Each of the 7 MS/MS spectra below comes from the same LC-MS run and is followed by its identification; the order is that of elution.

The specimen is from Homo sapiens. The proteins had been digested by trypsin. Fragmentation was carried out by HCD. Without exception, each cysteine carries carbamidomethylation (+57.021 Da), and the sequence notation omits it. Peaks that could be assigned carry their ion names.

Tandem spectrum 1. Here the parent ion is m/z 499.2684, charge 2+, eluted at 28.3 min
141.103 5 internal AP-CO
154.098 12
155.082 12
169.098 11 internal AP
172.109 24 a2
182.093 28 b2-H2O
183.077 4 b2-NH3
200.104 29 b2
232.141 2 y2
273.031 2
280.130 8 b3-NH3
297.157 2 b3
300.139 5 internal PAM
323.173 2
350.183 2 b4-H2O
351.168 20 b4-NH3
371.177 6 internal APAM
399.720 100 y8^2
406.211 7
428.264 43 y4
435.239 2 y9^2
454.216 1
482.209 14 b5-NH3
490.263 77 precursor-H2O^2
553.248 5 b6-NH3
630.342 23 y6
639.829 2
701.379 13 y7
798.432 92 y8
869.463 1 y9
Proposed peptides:
  QAPAMAPVGR [99%]
Formula: C42H72N14O12S
Theoretical neutral mass: 996.5175 Da
Organism: Homo sapiens

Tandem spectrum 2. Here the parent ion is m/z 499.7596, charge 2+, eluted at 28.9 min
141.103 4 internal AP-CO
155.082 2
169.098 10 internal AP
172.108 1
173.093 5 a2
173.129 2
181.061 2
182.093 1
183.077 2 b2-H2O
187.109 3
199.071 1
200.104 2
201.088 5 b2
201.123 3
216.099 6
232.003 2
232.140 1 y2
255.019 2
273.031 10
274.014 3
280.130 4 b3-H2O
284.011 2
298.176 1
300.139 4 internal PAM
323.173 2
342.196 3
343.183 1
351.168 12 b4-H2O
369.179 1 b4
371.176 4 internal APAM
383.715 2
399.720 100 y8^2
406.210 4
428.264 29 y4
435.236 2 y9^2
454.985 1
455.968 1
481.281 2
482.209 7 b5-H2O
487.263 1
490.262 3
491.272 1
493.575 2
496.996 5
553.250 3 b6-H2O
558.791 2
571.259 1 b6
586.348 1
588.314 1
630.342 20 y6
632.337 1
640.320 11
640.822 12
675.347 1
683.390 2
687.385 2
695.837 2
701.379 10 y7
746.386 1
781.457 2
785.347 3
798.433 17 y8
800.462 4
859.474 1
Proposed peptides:
  Q[Deamidated]APAMAPVGR [99%]
Formula: C42H71N13O13S
Theoretical neutral mass: 997.5015 Da
Organism: Homo sapiens

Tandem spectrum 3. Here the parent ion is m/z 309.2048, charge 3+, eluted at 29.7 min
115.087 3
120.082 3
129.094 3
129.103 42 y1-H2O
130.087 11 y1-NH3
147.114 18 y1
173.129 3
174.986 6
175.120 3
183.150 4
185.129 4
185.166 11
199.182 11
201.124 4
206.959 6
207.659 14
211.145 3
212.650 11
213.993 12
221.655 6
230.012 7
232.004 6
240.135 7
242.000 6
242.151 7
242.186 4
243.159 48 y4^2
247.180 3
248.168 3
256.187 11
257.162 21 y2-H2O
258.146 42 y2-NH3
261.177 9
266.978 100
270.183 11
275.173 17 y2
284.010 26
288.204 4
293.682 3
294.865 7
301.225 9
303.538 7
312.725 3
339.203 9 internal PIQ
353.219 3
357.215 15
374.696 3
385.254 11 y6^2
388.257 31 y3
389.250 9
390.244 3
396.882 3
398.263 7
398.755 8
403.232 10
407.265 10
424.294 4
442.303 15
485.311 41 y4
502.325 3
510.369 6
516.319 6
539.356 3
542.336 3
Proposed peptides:
  RKRPIQK [90%]
Formula: C40H76N16O9
Theoretical neutral mass: 924.5981 Da
Organism: Homo sapiens

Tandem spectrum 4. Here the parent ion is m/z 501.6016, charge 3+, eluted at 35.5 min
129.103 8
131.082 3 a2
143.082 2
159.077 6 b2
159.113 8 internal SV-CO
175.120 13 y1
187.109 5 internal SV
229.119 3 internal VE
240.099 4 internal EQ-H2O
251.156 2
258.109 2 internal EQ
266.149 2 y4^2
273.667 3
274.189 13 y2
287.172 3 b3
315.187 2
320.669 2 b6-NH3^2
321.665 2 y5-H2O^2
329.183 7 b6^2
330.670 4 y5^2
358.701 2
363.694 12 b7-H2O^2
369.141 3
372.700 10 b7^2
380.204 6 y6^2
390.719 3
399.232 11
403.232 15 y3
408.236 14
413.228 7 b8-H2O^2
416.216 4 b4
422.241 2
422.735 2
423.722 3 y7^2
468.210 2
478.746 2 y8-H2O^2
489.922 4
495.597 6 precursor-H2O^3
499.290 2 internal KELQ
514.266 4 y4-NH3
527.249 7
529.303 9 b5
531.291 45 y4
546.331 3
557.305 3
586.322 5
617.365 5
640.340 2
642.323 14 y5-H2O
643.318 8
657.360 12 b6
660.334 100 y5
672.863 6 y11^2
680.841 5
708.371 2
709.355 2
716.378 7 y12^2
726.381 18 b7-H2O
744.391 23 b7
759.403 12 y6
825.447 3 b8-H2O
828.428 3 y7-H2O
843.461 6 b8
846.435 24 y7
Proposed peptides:
  ASKELQSVEQEVR [99%]
Formula: C62H107N19O24
Theoretical neutral mass: 1501.7736 Da
Organism: Homo sapiens

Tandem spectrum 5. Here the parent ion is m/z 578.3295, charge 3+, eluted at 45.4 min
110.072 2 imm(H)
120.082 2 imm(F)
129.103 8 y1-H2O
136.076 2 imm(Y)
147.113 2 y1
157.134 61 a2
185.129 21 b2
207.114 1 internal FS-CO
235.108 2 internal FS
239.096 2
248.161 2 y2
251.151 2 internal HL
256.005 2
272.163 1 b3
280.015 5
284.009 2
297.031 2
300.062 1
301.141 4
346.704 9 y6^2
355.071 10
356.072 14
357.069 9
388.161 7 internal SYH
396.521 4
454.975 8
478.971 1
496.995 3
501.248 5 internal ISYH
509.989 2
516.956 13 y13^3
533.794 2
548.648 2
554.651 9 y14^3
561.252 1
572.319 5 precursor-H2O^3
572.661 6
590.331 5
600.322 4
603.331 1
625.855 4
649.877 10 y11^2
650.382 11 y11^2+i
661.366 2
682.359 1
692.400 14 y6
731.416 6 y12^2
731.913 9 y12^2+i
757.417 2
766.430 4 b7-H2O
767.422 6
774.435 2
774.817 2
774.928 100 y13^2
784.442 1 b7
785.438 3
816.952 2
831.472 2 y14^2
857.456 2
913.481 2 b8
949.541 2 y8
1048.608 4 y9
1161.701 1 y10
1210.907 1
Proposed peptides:
  AISYHLVQ[Deamidated]KPFSLTK [99%]
Formula: C82H129N19O22
Theoretical neutral mass: 1731.9560 Da
Organism: Homo sapiens

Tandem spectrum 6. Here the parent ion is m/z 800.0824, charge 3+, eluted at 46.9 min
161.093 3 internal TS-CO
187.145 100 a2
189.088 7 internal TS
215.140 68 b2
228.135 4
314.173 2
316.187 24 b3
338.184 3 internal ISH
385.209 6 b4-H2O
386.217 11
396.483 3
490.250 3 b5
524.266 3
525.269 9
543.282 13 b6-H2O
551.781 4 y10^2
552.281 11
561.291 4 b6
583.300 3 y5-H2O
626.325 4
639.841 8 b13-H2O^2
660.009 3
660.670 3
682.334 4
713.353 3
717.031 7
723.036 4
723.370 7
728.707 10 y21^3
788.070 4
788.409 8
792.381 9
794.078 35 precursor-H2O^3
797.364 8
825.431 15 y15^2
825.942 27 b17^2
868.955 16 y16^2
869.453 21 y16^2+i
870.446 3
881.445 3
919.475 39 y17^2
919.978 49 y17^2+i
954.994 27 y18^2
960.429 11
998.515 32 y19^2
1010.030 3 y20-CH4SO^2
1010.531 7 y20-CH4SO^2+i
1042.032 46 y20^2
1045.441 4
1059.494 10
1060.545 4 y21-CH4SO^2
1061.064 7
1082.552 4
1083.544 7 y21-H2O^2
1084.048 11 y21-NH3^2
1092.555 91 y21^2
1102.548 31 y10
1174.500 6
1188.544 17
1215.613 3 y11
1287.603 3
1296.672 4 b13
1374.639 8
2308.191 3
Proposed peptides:
  TLTSSATSPISHLPGSLM[Oxidation]EPVEK [90%]
Formula: C103H172N26O37S
Theoretical neutral mass: 2397.2097 Da
Organism: Homo sapiens

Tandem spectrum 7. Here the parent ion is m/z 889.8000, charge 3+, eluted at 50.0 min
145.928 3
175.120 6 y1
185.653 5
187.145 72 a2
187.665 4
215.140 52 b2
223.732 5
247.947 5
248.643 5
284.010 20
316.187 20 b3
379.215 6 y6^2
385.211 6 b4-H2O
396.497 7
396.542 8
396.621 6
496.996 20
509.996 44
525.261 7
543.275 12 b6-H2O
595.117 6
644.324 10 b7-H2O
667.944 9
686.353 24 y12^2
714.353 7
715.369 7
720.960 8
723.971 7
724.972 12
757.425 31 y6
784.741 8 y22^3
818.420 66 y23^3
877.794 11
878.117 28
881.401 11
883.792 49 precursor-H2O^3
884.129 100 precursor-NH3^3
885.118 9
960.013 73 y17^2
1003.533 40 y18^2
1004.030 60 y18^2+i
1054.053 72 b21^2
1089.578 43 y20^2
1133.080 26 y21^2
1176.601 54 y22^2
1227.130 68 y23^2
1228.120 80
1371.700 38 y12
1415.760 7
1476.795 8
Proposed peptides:
  TLTSSATSPISHLPGSLMEPVEKER [90%]
Formula: C114H191N31O40S
Theoretical neutral mass: 2666.3585 Da
Organism: Homo sapiens